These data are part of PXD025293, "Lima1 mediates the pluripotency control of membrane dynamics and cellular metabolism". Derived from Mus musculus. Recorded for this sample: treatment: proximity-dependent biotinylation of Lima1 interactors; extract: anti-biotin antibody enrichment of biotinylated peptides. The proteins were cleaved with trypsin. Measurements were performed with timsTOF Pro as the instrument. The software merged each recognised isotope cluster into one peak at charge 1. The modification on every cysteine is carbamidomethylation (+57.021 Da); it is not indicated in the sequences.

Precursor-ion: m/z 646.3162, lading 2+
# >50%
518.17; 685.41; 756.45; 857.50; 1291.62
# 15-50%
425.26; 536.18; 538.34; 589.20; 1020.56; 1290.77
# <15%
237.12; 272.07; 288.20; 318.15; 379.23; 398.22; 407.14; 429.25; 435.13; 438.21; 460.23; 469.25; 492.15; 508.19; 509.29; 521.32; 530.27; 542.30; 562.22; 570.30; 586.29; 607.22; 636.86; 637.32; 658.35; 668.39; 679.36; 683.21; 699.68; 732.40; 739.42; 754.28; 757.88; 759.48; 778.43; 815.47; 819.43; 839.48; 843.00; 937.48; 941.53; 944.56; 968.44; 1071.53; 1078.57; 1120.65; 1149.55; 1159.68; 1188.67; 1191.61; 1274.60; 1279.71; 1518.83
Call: (pyro)-QCYTAFLHLR
Confidence: secure
Other contenders: none
Mods: cyclisation to pyroglutamate on the N-terminus
Elemental formula: C59H86N16O15S
Calculated monoisotopic mass: 1290.6179 Da
Error: -0.1 ppm
Share of listed intensity explained: 77%
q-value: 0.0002
Protein: Phosphatidylinositol 3-kinase catalytic subunit type 3 (Pik3c3, Q6PF93)
Position in protein: 801-810
Organism: Mus musculus
Residues whose order the peaks leave open: Q1-C2, L9-R10
Explained peaks:
288.20  y2
425.26  y3
538.34  y4
685.41  y5
756.45  y6
857.50  y7
429.25  y7^2+
1020.56  y8
272.07  b2
435.13  b3
536.18  b4
607.22  b5
754.28  b6
521.32  y4-NH3
668.39  y5-NH3
739.42  y6-NH3
839.48  y7-H2O
518.17  b4-H2O
589.20  b5-H2O
407.14  a3
508.19  a4
1291.62  precursor
398.22  internal-FLH
469.25  internal-AFLH